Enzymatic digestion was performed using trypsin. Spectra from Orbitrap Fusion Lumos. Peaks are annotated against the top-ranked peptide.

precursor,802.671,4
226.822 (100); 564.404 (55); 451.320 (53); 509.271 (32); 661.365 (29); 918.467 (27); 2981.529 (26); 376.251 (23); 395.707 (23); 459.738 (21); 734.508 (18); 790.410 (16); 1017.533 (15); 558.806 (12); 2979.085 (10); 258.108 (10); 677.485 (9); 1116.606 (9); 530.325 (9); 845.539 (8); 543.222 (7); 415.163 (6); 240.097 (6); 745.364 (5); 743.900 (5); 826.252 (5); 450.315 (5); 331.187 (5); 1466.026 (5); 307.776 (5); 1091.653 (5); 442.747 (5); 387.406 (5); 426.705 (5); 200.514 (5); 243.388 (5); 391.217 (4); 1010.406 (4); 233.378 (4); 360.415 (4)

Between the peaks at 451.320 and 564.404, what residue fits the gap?
The gap is 113.084, which matches leucine or isoleucine (L/I), residue mass 113.084.

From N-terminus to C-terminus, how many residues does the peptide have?
It has 24 residues.

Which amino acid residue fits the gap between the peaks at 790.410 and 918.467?
Between the peaks lies a gap of 128.057, matching glutamine (Q), for which the residue mass is 128.059.

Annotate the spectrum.
451.320	y1 +K(tmtpro)
564.404	y2 +L
677.485	y3 +L
734.508	y4 +G
376.251	b1 +(tmtpro)-A
530.325	b3 +PG
661.365	b4 +M
790.410	b5 +E
918.467	b6 +Q
1017.533	b7 +V
1116.606	b8 +V
845.539	y5-NH3
240.097	int. EQ-H2O
258.108	int. EQ
415.163	int. PGME
543.222	int. PGMEQ

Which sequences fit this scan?
(tmtpro)-APGMEQVVEQIMNADAQNDQGLLK(tmtpro) (99%)

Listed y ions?
y1, y2, y3 and y4.